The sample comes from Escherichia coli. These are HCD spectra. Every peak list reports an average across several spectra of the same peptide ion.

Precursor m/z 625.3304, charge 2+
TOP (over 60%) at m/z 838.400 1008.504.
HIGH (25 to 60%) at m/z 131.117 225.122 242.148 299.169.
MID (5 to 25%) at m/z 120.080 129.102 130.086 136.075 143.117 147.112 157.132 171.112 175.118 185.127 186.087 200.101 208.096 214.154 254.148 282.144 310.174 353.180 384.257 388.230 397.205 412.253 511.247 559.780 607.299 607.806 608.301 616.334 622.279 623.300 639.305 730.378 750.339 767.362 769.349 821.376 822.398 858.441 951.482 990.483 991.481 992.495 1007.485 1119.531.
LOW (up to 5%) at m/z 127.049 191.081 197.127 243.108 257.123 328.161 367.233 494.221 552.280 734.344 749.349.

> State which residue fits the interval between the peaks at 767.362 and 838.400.
Delta = 71.038; match: alanine (A) (residue mass 71.037).

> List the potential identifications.
LQGIAQQNSF(+15.99)K
Probability: 0.99
Not ruled out: nothing close

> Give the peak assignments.
y1+ at 147.112 | y2+ at 310.174 | y3+ at 397.205 | y4+ at 511.247 | y5+ at 639.305 | y6+ at 767.362 | y7+ at 838.400 | y8+ at 951.482 | y9+ at 1008.504 | b2+ at 242.148 | b3+ at 299.169 | b4+ at 412.253 | y1-H2O+ at 129.102 | y1-NH3+ at 130.086 | y4-NH3+ at 494.221 | y5-NH3+ at 622.279 | y6-H2O+ at 749.349 | y6-NH3+ at 750.339 | y7-NH3+ at 821.376 | y9-NH3+ at 991.481 | y10-NH3+ at 1119.531 | y10-H2O++ at 559.780 | b2-NH3+ at 225.122 | b3-NH3+ at 282.144 | a2+ at 214.154 | a4+ at 384.257 | internal GI-CO at 143.117 | internal IA-CO at 157.132 | internal GI at 171.112 | internal IA at 185.127 | internal QG at 186.087 | internal AQ at 200.101 | internal QN at 243.108 | internal QQ at 257.123 | internal AQQ at 328.161 | F immonium at 120.080

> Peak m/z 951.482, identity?
m/z 951.482 represents y8+, namely the last 8 residues (IAQQNSFK), charge 1+.

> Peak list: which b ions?
b2, b3 and b4.

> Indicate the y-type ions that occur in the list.
y1, y2, y3, y4, y5, y6, y7, y8 and y9.